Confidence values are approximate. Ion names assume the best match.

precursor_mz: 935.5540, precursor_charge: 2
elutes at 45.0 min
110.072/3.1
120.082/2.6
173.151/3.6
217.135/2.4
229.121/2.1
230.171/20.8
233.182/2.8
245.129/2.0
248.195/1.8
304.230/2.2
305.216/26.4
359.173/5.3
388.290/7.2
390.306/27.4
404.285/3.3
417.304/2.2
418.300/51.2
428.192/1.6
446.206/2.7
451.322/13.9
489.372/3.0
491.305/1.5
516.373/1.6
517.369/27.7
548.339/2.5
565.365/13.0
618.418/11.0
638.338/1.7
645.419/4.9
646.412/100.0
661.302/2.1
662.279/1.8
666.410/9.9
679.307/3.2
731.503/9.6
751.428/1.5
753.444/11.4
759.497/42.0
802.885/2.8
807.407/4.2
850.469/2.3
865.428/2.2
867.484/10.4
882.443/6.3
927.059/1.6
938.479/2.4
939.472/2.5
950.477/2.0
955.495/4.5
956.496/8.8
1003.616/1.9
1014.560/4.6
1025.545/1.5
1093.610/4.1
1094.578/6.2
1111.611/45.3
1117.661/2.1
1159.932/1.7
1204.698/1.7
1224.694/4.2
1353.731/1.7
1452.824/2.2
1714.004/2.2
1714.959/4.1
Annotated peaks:
y1: 451.322
y2: 565.365
y3: 666.410
y4: 753.444
y5: 867.484
y6: 1014.560
y7: 1111.611
y8: 1224.694
y9: 1353.731
b1: 418.300
b2: 517.369
b3: 646.412
b4: 759.497
b6: 1003.616
b7: 1117.661
b8: 1204.698
y2-NH3: 548.339
y5-NH3: 850.469
y7-NH3: 1094.578
a1: 390.306
a2: 489.372
a3: 618.418
a4: 731.503
int PF-CO: 217.135
int VE: 229.121
int PF: 245.129
int PFN: 359.173
int PFNS: 446.206
imm. F: 120.082
tag ion: 305.216
Potential peptides:
1. [TMTpro]-IVEIPFNSTNK[TMTpro] (0.99)
Formula: C73[13C]14H142N16[15N]4O24
Calculated monoisotopic mass: 1869.0857 Da
Bonds covered: 10 of 10
Taxon: Mus musculus
Order taken from the database: none

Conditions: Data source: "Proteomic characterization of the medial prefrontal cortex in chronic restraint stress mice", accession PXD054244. This sample is of Mus musculus origin. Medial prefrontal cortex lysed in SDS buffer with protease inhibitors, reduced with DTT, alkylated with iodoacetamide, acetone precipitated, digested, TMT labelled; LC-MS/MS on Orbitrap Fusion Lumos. Sample conditions: material: medial prefrontal cortex. Digestion enzyme: trypsin. These spectra were measured on Orbitrap Fusion Lumos.